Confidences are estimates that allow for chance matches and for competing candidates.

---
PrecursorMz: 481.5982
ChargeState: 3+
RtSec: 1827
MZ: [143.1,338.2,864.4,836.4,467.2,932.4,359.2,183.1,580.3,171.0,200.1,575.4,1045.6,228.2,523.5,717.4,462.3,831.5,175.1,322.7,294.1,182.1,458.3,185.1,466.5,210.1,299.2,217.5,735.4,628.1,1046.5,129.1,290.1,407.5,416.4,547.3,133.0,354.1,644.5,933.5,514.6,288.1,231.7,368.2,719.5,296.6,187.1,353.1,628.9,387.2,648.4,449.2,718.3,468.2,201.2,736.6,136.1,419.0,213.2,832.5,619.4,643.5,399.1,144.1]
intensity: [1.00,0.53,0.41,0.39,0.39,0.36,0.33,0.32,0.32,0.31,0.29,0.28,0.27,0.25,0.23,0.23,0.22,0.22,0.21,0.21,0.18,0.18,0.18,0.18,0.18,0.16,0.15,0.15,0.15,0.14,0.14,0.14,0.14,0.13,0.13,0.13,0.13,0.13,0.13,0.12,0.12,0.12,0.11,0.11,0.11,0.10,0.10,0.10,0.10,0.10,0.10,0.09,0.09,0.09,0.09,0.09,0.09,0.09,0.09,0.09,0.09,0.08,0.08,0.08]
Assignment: AVQVLTNHLEYR
ID confidence: firm, 99%
Mods: none | Elemental formula: C64H103N19O19 | Precursor mass error: +3.5 ppm | Cleavages seen: 10 of 11
Ions assigned: [(136.1, "Y immonium"), (143.1, "a2"), (171.0, "b2"), (175.1, "y1"), (299.2, "b3"), (338.2, "y2"), (359.2, "y5++"), (416.4, "y6++"), (467.2, "y3"), (468.2, "y3 iso1"), (523.5, "y8++"), (580.3, "y4"), (717.4, "y5"), (718.3, "y5 iso1"), (831.5, "y6"), (832.5, "y6 iso1"), (932.4, "y7"), (933.5, "y7 iso1"), (1045.6, "y8"), (1046.5, "y8 iso1")]

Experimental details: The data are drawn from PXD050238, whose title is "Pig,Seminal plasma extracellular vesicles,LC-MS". The material is from Sus scrofa domesticus. Sample details: strain: Yorkshire; material: seminal plasma extracellular vesicles; extract: ultracentrifugation-isolated vesicles, urea lysis, FASP trypsin digest. Digestion protease: trypsin. The instrument was Orbitrap Fusion, and the fragmentation method was HCD. Fragment masses are of low resolution, good to about 0.5 m/z.